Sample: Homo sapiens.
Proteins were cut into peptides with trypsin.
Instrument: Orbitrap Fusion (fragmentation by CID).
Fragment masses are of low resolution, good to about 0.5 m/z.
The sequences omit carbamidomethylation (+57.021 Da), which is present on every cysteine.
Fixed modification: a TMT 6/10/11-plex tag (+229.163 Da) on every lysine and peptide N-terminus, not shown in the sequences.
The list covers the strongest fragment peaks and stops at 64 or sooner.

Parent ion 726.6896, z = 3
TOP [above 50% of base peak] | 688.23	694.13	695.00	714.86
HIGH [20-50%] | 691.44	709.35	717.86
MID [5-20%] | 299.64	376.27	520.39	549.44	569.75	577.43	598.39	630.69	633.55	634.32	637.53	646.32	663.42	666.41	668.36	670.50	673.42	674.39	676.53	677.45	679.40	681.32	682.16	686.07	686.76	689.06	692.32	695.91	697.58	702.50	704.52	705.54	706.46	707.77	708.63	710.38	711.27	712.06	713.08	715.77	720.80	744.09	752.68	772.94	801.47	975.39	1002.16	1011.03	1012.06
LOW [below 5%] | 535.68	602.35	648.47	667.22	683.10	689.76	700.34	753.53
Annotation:
y(1) 376.27
y(3) 520.39
y(4) 577.43
b(11)-H3PO4^2 602.35
y(6)-H2O 673.42
y(6)-NH3 674.39
b(4) 688.23
b(4) iso1 689.06
y(6) 691.44
y(6) iso1 692.32
parent-H3PO4^3 694.13
parent-H2O^3 720.80
b(15)-H3PO4^2 752.68
b(14)^2 772.94
b(15)^2 801.47
Best candidate: RTNSTGGSSGS[Phospho]SVGGGSGK (prob. 0.25); RTNSTGGS[Phospho]SGSSVGGGSGK (prob. 0.25); RTNS[Phospho]TGGSSGSSVGGGSGK (prob. 0.10); RTNST[Phospho]GGSSGSSVGGGSGK (prob. 0.10)
The fragments leave the site open.